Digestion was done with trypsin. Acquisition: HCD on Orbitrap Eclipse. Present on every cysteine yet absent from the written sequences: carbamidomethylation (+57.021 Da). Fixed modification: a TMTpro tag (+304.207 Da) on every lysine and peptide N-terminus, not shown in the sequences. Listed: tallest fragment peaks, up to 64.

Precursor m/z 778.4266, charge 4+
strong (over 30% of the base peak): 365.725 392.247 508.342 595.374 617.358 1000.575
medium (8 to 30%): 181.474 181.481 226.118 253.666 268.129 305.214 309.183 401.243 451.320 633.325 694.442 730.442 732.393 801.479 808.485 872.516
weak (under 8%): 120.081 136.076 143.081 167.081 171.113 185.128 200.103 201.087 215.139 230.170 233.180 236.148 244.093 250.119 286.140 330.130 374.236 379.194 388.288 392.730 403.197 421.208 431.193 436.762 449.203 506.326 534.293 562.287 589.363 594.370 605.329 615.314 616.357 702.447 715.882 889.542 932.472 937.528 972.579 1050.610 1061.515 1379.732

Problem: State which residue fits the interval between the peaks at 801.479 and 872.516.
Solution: The peaks are 71.037 apart, matching alanine (A) with residue mass 71.037.

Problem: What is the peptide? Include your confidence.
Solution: SPQLAAQPSTYLAVAEELENVSGK (99%)

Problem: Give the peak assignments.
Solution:
b3: 617.358
y3: 595.374
b1: 392.247
y2: 508.342
b7: 1000.575
b5: 801.479
b6: 872.516
b4: 730.442
y1: 451.320
int. PST-H2O: 268.129
int. PSTYLA: 633.325
y4: 694.442
y5: 808.485
int. PQ: 226.118
whole tag: 305.214
int. PSTY: 449.203
a4: 702.447
y6: 937.528
int. AE: 201.087
int. PSTYL: 562.287
a3: 589.363
imm(Y): 136.076
int. PST: 286.140
y10: 1379.732
a7: 972.579
int. AQ: 200.103
int. AEE: 330.130
y7: 1050.610
int. AA: 143.081
int. LA: 185.128
int. AV: 171.113
int. EN: 244.093

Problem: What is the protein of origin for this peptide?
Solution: Retinol dehydrogenase 13 (Rdh13, Q8CEE7, Mus musculus), residues 263 to 286.

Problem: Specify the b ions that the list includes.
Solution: b1, b3, b4, b5, b6 and b7.

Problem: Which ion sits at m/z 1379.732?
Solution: m/z 1379.732 is y10: the last 10 residues (AEELENVSGK), charge 1+.

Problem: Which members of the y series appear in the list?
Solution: y1, y2, y3, y4, y5, y6, y7 and y10.